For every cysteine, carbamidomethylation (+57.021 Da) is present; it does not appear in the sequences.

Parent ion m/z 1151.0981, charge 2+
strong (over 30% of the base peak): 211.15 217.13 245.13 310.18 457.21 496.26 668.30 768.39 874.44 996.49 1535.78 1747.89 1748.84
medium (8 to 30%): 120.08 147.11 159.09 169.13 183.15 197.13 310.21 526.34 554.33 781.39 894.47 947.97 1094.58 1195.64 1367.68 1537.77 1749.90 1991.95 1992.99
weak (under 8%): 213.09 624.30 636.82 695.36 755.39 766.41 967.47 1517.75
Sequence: IPVPFPDPAGDTTVLIGDWYK
Match confidence: almost certain
Elemental formula: C110H161N23O31; Monoisotopic mass: 2300.1729 Da; Error: +3.8 ppm; Share of listed intensity explained: 87%; Order taken from the database: I1-P2, P6-D7, P8-A9, G10-D11, T13-V14, G17-D18
What each peak is:
147.11: y1
310.18: y2
496.26: y3
668.30: y5
781.39: y6
894.47: y7
1094.58: y9
1195.64: y10
1367.68: y12
1535.78: y14
768.39: y14^2
1747.89: y16
874.44: y16^2
947.97: y17^2
1991.95: y18
996.49: y18^2
211.15: b2
310.21: b3
554.33: b5
766.41: b7
1517.75: y14-H2O
183.15: a2
526.34: a5
169.13: int PV-CO
197.13: int PV
213.09: int PD
217.13: int PF-CO
245.13: int PF
457.21: int PFPD
120.08: imm F
159.09: imm W

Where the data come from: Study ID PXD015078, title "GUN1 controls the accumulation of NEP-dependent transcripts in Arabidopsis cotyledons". Material from Arabidopsis thaliana was analysed. Recorded for this sample: strain: Col-0; genotype: wild type; material: seedlings (cotyledons); treatment: none (no lincomycin); time: 6 days after sowing; extract: soluble protein fraction. Cleavage enzyme: trypsin. Spectrometer: Q Exactive.